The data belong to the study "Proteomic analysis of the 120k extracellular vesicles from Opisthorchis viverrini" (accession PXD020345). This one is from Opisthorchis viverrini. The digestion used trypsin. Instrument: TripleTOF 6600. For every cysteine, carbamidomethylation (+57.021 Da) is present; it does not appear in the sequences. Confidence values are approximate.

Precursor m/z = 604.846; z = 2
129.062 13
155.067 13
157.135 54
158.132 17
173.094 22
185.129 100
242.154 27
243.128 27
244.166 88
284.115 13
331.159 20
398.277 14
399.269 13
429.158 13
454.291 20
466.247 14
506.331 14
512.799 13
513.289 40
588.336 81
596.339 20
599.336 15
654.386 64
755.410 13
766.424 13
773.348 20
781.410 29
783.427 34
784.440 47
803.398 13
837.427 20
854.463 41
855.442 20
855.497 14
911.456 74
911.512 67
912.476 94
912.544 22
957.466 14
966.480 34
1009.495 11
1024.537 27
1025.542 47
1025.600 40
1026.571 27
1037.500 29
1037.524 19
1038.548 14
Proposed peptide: ALLGAEAEPIPK
Conf.: 0.99
Modifications: none
Chemical formula: C55H93N13O17
Calculated monoisotopic mass: 1207.6812 Da
Explained intensity: 41%
Taxon: Opisthorchis viverrini
Precursor neutral mass: 1207.677 Da
Residues the ladder does not order: A1-L2, A7-E8, P9-I10, P11-K12
Explained peaks: 244.166 [y2 +PK], 454.291 [y4 +PI], 654.386 [y6 +AE], 783.427 [y7 +E], 854.463 [y8 +A], 911.456 [y9 +G], 1024.537 [y10 +L], 512.799 [y10(2+)], 185.129 [b2 +AL], 755.410 [b8], 766.424 [y7-NH3], 837.427 [y8-NH3], 157.135 [a2], 596.339 [precursor-NH3(2+)], 242.154 [int(LGA)]